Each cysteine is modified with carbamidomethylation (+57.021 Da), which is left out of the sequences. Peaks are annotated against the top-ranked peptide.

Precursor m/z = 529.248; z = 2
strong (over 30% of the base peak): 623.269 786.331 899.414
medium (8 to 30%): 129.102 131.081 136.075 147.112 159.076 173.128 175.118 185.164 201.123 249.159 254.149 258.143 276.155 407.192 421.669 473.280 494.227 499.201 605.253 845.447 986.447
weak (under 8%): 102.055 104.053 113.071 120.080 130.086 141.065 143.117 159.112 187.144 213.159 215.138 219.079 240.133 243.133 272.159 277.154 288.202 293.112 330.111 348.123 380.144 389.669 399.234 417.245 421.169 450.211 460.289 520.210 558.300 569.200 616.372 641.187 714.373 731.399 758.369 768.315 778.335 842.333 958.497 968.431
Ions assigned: {"y1": 147.112, "y2": 276.155, "y3": 407.192, "y4": 494.227, "y5": 623.269, "y6": 786.331, "y7": 899.414, "y7²⁺": 450.211, "y8": 986.447, "b2": 159.076, "b3": 272.159, "y1-H2O": 129.102, "y1-NH3": 130.086, "y2-H2O": 258.143, "y5-H2O": 605.253, "y6-H2O": 768.315, "y8-H2O": 968.431, "b2-H2O": 141.065, "b3-H2O": 254.149, "a2": 131.081, "internal-SL-CO": 173.128, "internal-SL": 201.123, "internal-SM": 219.079, "internal-LY-CO": 249.159, "internal-LY": 277.154, "internal-YE": 293.112, "internal-ESM-H2O": 330.111, "internal-ESM": 348.123, "internal-YES": 380.144, "imm. E": 102.055, "imm. M": 104.053, "imm. Y": 136.075}
Likeliest peptide: ASLYESMEK
How sure: 0.99
Close rivals: n/a
Modified residues: none | Elemental formula: C45H72N10O17S | Bond coverage: 8 of 8 | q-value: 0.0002 | Residues the ladder does not order: none
Likely interfering peptide: VINDGVTIAR (2+, m/z 529.30): y1 175.118, b2 213.159, y4 460.289, y6 616.372, y7 731.399, y8 845.447

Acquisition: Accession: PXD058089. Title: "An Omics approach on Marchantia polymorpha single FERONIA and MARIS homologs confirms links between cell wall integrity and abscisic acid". This one is from Marchantia polymorpha. The sample: run type: fraction series; material: thallus with rhizoids; pooled conditions: Tak-1, Tak-2, Mpfer-1, Mpmri-1; extract: strong cation exchange fractionation; fraction: SCX fraction 6. Protease: trypsin. MS/MS on Q Exactive Plus, fragmentation by HCD.